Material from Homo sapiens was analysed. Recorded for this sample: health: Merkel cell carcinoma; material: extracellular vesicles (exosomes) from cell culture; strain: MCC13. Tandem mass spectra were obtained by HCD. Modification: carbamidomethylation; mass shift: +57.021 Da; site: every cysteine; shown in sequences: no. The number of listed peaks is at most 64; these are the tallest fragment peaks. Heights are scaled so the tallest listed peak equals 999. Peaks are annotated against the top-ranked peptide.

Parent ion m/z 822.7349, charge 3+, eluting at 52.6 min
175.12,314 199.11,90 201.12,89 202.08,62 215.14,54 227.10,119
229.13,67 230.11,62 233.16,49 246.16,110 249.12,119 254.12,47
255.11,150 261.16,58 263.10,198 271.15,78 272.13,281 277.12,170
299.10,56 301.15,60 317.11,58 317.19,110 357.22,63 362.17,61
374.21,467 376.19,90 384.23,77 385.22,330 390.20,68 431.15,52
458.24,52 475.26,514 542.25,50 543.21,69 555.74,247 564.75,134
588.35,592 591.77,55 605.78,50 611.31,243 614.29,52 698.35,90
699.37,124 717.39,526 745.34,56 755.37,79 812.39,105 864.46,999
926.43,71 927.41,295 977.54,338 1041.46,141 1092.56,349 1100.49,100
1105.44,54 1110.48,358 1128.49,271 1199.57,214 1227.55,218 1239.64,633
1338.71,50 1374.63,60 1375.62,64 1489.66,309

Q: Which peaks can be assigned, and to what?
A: 175.12 is y1, 246.16 is y2, 317.19 is y3, 374.21 is y4, 475.26 is y5, 588.35 is y6, 717.39 is y7, 864.46 is y8, 977.54 is y9, 1092.56 is y10, 1239.64 is y11, 1338.71 is y12, 272.13 is b2, 385.22 is b3, 611.31 is b5, 698.35 is b6, 755.37 is b7, 812.39 is b8, 927.41 is b9, 1041.46 is b10, 1128.49 is b11, 564.75 is b11++, 1227.55 is b12, 614.29 is b12++, 1374.63 is b13, 1489.66 is b14, 745.34 is b14++, 229.13 is y2-NH3, 458.24 is y5-NH3, 254.12 is b2-H2O, 255.11 is b2-NH3, 1110.48 is b11-H2O, 555.74 is b11-H2O++, 357.22 is a3, 1199.57 is a12, 199.11 is int PE-CO, 202.08 is int NS, 215.14 is int LT, 227.10 is int PE, 230.11 is int TGA, 233.16 is int IF-CO, 249.12 is int FE-CO, 261.16 is int IF, 263.10 is int FD, 277.12 is int FE, 299.10 is int DNS-H2O, 301.15 is int NSV, 317.11 is int DNS, 362.17 is int VFD, 376.19 is int FDI, 390.20 is int IFE, 543.21 is int PESGGD, 1375.62 is b13 isotope

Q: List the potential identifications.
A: N(+0.98)RIPESGGDNSVFDIFELTGAAR [very strong]